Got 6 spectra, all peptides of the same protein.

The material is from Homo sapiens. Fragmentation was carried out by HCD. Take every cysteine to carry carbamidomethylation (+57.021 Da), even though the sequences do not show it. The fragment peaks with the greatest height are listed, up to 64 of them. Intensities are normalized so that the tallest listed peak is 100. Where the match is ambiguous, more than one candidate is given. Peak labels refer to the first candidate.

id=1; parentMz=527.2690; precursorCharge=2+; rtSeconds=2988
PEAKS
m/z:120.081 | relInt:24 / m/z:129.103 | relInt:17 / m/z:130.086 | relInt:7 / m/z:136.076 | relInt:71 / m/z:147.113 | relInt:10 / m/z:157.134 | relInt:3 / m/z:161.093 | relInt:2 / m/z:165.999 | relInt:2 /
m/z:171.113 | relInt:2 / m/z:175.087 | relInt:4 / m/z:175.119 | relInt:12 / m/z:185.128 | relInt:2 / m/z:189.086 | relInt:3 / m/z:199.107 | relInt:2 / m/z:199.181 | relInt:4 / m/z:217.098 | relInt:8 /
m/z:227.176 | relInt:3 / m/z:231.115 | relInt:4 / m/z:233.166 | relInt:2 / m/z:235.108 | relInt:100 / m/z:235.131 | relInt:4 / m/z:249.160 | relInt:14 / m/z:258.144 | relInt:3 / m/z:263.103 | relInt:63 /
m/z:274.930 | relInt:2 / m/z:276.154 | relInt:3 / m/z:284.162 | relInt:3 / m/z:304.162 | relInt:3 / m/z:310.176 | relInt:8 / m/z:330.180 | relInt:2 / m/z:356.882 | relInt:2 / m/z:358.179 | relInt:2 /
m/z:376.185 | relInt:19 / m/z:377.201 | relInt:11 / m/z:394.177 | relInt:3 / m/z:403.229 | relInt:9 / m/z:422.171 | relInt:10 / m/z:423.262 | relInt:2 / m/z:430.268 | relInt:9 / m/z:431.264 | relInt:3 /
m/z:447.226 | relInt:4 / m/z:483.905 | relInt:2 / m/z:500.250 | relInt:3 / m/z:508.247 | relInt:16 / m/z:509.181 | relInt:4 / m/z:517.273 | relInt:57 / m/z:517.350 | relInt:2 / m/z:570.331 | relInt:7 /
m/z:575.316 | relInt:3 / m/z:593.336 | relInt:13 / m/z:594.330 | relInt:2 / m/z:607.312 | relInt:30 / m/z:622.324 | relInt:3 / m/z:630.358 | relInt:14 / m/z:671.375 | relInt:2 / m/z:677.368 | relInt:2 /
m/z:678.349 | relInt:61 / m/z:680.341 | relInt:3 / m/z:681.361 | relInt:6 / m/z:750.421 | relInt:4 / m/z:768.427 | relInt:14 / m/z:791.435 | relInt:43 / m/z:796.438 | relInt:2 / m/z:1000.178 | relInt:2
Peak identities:
* 147.11 = y1 +K
* 276.15 = y2 +Q[+0.9840]
* 377.20 = y3 +T
* 508.25 = y4 +M
* 607.31 = y5 +V
* 304.16 = y5(2+)
* 678.35 = y6 +A
* 791.44 = y7 +L
* 263.10 = b2 +DF
* 376.19 = b3 +L
* 447.23 = b4 +A
* 129.10 = y1-H2O
* 130.09 = y1-NH3
* 258.14 = y2-H2O
* 358.18 = b3-H2O
* 235.11 = a2
* 157.13 = int(LA-CO)
* 171.11 = int(AV)
* 185.13 = int(LA)
* 231.12 = int(VM)
* 431.26 = int(FLAV)
* 120.08 = F immonium
Candidate: DFLAVMTQ[+0.9840]K
Match confidence: confident

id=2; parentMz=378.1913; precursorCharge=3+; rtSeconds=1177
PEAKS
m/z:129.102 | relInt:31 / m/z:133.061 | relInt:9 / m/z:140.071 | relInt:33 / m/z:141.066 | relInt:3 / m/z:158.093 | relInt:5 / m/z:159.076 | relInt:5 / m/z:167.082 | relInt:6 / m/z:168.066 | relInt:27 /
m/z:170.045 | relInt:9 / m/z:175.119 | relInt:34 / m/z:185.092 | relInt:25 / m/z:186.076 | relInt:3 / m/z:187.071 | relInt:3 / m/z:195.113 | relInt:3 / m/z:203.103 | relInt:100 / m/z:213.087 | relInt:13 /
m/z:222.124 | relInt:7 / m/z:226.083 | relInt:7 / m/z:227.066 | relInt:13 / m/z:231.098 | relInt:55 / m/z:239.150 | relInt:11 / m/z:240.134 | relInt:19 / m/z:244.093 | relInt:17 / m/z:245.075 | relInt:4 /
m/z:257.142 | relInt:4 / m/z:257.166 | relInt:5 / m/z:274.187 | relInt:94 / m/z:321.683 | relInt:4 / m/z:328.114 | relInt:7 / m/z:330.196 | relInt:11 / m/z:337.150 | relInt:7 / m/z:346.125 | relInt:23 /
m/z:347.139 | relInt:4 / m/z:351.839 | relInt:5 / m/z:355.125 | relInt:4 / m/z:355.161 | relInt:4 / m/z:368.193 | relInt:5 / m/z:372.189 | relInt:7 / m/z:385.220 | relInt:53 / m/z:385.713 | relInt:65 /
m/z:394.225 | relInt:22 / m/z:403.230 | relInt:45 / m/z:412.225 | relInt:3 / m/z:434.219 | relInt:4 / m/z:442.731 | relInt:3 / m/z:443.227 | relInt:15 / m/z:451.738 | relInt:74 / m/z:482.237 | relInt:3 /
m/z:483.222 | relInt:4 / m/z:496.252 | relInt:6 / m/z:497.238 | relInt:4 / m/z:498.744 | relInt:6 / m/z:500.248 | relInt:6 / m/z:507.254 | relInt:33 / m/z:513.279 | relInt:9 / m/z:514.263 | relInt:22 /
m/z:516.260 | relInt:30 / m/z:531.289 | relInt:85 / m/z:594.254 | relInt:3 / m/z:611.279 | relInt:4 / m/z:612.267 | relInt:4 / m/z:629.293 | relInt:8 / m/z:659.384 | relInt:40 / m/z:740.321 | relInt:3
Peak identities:
* 175.12 = y1 +R
* 274.19 = y2 +V
* 403.23 = y3 +E
* 531.29 = y4 +Q
* 659.38 = y5 +K
* 330.20 = y5(2+)
* 394.23 = y6(2+) +Q
* 451.74 = y7(2+) +D
* 516.26 = y8(2+) +E
* 231.10 = b2 +TE
* 346.13 = b3 +D
* 158.09 = y1-NH3
* 385.22 = y3-H2O
* 513.28 = y4-H2O
* 514.26 = y4-NH3
* 257.14 = y4-H2O(2+)
* 321.68 = y5-NH3(2+)
* 385.71 = y6-NH3(2+)
* 442.73 = y7-H2O(2+)
* 443.23 = y7-NH3(2+)
* 507.25 = y8-H2O(2+)
* 213.09 = b2-H2O
* 328.11 = b3-H2O
* 203.10 = a2
* 372.19 = precursor-H2O(3+)
* 227.07 = int(ED-H2O)
* 244.09 = int(DQ)
* 245.08 = int(ED)
* 500.25 = int(DQKQ)
Candidate: TEDQKQEVR
Match confidence: confident

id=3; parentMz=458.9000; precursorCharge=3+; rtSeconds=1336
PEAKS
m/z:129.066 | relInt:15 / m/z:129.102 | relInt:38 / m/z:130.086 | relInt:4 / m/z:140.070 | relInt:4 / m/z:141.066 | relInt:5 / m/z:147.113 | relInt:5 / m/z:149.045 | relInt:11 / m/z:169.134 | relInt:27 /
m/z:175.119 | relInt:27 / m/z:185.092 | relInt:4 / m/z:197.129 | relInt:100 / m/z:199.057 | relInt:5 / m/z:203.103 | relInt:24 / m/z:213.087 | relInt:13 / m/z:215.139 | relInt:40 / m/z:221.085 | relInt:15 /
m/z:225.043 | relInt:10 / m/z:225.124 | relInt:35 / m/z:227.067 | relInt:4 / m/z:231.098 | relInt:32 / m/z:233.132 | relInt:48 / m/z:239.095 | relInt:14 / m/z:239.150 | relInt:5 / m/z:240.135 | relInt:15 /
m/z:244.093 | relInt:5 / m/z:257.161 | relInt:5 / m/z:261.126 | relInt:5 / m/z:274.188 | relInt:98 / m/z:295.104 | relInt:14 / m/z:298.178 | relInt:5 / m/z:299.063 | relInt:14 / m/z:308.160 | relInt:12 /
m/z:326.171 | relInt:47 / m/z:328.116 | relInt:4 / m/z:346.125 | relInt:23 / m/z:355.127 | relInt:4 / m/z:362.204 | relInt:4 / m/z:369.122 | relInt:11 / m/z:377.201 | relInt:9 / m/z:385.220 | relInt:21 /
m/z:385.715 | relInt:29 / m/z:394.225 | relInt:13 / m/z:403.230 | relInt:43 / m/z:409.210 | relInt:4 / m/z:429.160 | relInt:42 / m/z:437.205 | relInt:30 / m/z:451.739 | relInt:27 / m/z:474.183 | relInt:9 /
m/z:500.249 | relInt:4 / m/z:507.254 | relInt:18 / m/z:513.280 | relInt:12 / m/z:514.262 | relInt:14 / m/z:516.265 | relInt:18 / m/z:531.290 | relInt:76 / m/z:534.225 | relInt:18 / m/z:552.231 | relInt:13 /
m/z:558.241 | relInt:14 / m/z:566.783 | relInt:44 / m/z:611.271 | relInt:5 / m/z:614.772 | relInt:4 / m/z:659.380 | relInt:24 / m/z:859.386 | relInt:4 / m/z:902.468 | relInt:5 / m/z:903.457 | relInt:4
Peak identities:
* 175.12 = y1 +R
* 274.19 = y2 +V
* 403.23 = y3 +E
* 531.29 = y4 +Q
* 659.38 = y5 +K
* 394.23 = y6(2+) +Q
* 902.47 = y7 +D
* 451.74 = y7(2+)
* 516.27 = y8(2+) +E
* 566.78 = y9(2+) +T
* 257.16 = y2-NH3
* 385.22 = y3-H2O
* 513.28 = y4-H2O
* 514.26 = y4-NH3
* 385.72 = y6-NH3(2+)
* 507.25 = y8-H2O(2+)
* 225.12 = b2-H2O
* 326.17 = b3-H2O
* 215.14 = a2
* 203.10 = int(TE-CO)
* 213.09 = int(TE-H2O)
* 231.10 = int(TE)
* 244.09 = int(DQ)
* 328.12 = int(TED-H2O)
* 346.13 = int(TED)
* 474.18 = int(TEDQ)
* 500.25 = int(DQKQ)
Candidate: ELTEDQKQEVR
Match confidence: confident

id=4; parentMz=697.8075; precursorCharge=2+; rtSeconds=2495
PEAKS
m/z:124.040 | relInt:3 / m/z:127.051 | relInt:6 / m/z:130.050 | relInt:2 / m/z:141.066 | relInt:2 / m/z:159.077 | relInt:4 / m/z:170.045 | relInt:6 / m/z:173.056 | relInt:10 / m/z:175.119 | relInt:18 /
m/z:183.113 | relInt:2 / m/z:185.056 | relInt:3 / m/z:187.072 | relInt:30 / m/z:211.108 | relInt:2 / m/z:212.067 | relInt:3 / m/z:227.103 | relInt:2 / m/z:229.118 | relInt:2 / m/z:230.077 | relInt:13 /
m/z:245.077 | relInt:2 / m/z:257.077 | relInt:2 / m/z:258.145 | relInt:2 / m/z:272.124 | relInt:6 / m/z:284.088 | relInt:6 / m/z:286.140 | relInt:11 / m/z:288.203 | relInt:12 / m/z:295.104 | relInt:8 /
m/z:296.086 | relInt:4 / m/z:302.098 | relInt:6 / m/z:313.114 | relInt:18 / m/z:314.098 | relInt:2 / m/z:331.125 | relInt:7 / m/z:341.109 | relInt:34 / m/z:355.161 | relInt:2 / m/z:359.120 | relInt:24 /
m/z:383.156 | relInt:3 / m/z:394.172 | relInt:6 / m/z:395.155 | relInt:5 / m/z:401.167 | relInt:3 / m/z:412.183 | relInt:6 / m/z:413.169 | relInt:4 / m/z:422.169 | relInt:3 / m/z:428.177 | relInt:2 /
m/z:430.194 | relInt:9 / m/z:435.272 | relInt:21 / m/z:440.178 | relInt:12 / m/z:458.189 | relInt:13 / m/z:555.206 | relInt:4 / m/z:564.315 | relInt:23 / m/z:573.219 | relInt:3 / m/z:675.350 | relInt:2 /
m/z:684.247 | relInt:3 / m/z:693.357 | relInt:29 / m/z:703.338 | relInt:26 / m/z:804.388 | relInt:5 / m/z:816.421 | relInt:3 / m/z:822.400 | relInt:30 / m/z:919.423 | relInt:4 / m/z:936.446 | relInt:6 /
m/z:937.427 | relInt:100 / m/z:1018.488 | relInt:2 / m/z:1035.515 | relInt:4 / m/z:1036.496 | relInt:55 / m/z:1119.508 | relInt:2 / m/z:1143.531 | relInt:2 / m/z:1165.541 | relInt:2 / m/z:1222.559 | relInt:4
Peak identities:
* 175.12 = y1 +R
* 288.20 = y2 +L
* 435.27 = y3 +F
* 564.32 = y4 +E
* 693.36 = y5 +E
* 822.40 = y6 +E
* 937.43 = y7 +N[+0.9840]
* 1036.50 = y8 +V
* 1165.54 = y9 +E
* 1222.56 = y10 +G
* 173.06 = b2 +GD
* 230.08 = b3 +G
* 359.12 = b4 +E
* 458.19 = b5 +V
* 573.22 = b6 +N[+0.9840]
* 675.35 = y5-H2O
* 804.39 = y6-H2O
* 919.42 = y7-H2O
* 1018.49 = y8-H2O
* 212.07 = b3-H2O
* 341.11 = b4-H2O
* 440.18 = b5-H2O
* 555.21 = b6-H2O
* 684.25 = b7-H2O
* 331.13 = a4
* 430.19 = a5
* 159.08 = int(GE-CO)
* 187.07 = int(GE)
* 211.11 = int(EV-H2O)
* 229.12 = int(EV)
* 245.08 = int(N[+0.9840]E)
* 284.09 = int(DGE-H2O)
* 286.14 = int(GEV)
* 302.10 = int(DGE)
* 401.17 = int(DGEV)
Candidate: GDGEVN[+0.9840]EEEFLR
Match confidence: confident

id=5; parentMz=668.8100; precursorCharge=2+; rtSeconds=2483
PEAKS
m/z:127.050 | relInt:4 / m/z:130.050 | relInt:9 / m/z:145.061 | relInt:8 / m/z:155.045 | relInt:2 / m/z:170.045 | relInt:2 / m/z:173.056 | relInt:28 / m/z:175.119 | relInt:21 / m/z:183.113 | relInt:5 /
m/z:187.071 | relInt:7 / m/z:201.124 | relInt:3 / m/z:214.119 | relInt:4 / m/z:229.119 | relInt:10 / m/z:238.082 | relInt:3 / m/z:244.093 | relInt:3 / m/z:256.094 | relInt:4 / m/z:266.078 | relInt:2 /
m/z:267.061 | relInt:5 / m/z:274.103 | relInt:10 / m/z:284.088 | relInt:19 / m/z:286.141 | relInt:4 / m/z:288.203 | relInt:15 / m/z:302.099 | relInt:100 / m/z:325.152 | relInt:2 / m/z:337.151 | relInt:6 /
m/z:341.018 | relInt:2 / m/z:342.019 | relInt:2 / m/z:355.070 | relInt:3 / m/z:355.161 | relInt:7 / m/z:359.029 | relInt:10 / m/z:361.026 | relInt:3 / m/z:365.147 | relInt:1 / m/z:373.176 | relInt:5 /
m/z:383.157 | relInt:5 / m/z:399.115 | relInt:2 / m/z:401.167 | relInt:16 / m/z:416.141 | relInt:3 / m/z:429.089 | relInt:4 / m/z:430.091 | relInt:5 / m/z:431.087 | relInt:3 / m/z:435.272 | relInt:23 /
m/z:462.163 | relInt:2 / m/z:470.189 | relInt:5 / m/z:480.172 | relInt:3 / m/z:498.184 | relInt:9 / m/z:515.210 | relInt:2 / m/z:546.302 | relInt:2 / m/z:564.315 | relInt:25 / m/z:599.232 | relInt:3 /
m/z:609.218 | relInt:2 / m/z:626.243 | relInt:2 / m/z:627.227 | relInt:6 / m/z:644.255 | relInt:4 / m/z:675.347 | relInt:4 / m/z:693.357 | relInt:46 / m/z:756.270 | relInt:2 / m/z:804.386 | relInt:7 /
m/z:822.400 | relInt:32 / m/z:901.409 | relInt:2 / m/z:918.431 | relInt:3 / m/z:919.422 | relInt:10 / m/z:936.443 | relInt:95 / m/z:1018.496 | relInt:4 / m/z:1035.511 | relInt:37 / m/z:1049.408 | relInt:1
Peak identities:
* 175.12 = y1 +R
* 288.20 = y2 +L
* 435.27 = y3 +F
* 564.32 = y4 +E
* 693.36 = y5 +E
* 822.40 = y6 +E
* 936.44 = y7 +N
* 1035.51 = y8 +V
* 173.06 = b2 +DG
* 302.10 = b3 +E
* 401.17 = b4 +V
* 515.21 = b5 +N
* 644.26 = b6 +E
* 1049.41 = b9 +EEF
* 546.30 = y4-H2O
* 675.35 = y5-H2O
* 804.39 = y6-H2O
* 918.43 = y7-H2O
* 919.42 = y7-NH3
* 155.05 = b2-H2O
* 284.09 = b3-H2O
* 383.16 = b4-H2O
* 498.18 = b5-NH3
* 626.24 = b6-H2O
* 627.23 = b6-NH3
* 756.27 = b7-NH3
* 145.06 = a2
* 274.10 = a3
* 187.07 = int(GE)
* 201.12 = int(EV-CO)
* 214.12 = int(VN)
* 229.12 = int(EV)
* 244.09 = int(NE)
* 286.14 = int(GEV)
Candidate: DGEVNEEEFLR
Match confidence: fairly confident

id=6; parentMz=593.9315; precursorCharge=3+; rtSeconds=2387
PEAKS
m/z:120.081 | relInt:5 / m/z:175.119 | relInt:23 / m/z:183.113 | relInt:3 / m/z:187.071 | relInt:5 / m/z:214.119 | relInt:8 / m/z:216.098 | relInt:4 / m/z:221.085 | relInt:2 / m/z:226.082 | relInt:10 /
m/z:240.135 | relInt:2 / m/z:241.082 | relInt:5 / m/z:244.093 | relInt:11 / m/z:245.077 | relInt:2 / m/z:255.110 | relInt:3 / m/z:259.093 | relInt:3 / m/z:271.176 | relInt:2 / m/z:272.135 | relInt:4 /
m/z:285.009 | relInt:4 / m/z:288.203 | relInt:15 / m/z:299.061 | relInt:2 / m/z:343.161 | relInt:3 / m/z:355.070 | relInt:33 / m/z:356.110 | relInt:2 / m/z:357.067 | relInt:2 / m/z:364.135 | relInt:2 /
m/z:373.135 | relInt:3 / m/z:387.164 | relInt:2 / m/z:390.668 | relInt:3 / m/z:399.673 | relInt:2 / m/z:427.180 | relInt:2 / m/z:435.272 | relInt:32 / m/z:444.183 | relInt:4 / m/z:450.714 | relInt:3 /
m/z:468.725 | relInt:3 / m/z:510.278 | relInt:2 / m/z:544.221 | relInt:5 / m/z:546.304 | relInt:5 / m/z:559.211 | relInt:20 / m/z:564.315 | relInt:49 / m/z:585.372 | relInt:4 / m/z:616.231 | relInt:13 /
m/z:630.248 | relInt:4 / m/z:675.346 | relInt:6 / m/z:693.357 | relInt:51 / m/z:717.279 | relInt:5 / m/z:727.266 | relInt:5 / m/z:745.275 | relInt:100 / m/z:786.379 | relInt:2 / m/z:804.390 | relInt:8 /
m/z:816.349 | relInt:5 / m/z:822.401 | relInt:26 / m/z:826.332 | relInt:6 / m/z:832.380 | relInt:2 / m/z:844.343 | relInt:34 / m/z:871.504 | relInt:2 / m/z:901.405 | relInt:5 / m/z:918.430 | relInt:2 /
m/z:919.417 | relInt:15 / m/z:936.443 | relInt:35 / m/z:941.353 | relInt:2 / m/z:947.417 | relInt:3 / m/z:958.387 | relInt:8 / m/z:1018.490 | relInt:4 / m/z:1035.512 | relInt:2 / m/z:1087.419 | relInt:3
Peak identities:
* 175.12 = y1 +R
* 288.20 = y2 +L
* 435.27 = y3 +F
* 564.32 = y4 +E
* 693.36 = y5 +E
* 822.40 = y6 +E
* 936.44 = y7 +N
* 468.73 = y7(2+)
* 1035.51 = y8 +V
* 272.14 = b2 +DR
* 387.16 = b3 +D
* 444.18 = b4 +G
* 559.21 = b5 +D
* 616.23 = b6 +G
* 745.28 = b7 +E
* 844.34 = b8 +V
* 958.39 = b9 +N
* 544.22 = b10(2+) +E
* 271.18 = y2-NH3
* 546.30 = y4-H2O
* 675.35 = y5-H2O
* 804.39 = y6-H2O
* 918.43 = y7-H2O
* 919.42 = y7-NH3
* 1018.49 = y8-NH3
* 255.11 = b2-NH3
* 727.27 = b7-H2O
* 364.14 = b7-H2O(2+)
* 826.33 = b8-H2O
* 941.35 = b9-NH3
* 717.28 = a7
* 816.35 = a8
* 187.07 = int(GE)
* 214.12 = int(VN)
* 216.10 = int(NE-CO)
* 226.08 = int(NE-H2O)
* 241.08 = int(EE-H2O)
* 244.09 = int(NE)
* 259.09 = int(EE)
* 343.16 = int(EVN)
* 373.14 = int(NEE)
* 120.08 = F immonium
Candidate: DRDGDGEVNEEEFLR
Match confidence: confident

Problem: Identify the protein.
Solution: Centrin-1 (CETN1, Q12798).

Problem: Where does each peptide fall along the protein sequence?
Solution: ELTEDQKQEVR (24-34), TEDQKQEVR (26-34), DFLAVMTQK (88-96), DRDGDGEVNEEEFLR (150-164), GDGEVNEEEFLR (153-164), DGEVNEEEFLR (154-164).

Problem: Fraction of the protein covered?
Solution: That is 35 of 172 residues, so 20%.